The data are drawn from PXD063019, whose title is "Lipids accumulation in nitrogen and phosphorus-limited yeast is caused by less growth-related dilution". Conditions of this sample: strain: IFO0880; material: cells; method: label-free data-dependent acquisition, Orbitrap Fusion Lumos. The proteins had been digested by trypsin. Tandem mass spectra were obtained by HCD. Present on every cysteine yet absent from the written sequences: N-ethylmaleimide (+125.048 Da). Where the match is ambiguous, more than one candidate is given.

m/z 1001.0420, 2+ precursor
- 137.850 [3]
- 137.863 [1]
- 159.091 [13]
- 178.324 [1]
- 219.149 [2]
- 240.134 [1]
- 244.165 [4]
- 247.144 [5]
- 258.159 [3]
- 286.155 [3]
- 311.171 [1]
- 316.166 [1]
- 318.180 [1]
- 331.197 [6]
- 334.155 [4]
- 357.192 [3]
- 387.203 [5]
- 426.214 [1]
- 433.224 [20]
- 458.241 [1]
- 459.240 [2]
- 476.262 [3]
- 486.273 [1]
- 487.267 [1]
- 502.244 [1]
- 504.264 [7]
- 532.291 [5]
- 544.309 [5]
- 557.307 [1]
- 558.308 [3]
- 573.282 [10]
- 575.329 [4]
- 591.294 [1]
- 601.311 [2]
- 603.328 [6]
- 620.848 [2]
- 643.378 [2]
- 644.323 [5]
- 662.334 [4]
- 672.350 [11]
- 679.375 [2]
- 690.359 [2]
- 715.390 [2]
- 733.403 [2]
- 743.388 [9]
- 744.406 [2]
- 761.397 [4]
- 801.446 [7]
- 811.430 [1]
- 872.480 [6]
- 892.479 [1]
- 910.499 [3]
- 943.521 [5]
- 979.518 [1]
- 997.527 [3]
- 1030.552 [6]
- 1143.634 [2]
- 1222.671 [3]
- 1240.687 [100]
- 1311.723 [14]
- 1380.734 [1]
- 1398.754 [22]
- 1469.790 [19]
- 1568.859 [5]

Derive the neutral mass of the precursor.
2000.069 Da, found by subtracting 1.00728 from the m/z and multiplying the difference by 2.

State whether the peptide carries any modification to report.
None.

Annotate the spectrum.
244.17 = y2+, 331.20 = y3+, 544.31 = y5+, 643.38 = y6+, 801.45 = y8+, 872.48 = y9+, 943.52 = y10+, 1030.55 = y11+, 1143.63 = y12+, 1240.69 = y13+, 620.85 = y13++, 1311.72 = y14+, 1398.75 = y15+, 1469.79 = y16+, 1568.86 = y17+, 247.14 = b2+, 433.22 = b3+, 532.29 = b4+, 603.33 = b5+, 690.36 = b6+, 761.40 = b7+, 1222.67 = y13-H2O+, 672.35 = b6-H2O+, 743.39 = b7-H2O+, 219.15 = a2+, 733.40 = a7+, 258.16 = internal WV-CO, 286.16 = internal WV, 334.16 = internal FW, 357.19 = internal WVA, 504.26 = internal FWVA, 159.09 = imm. W

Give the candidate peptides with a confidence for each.
- VFWVASAPLSAAGTVNVSPK (confidence 99%)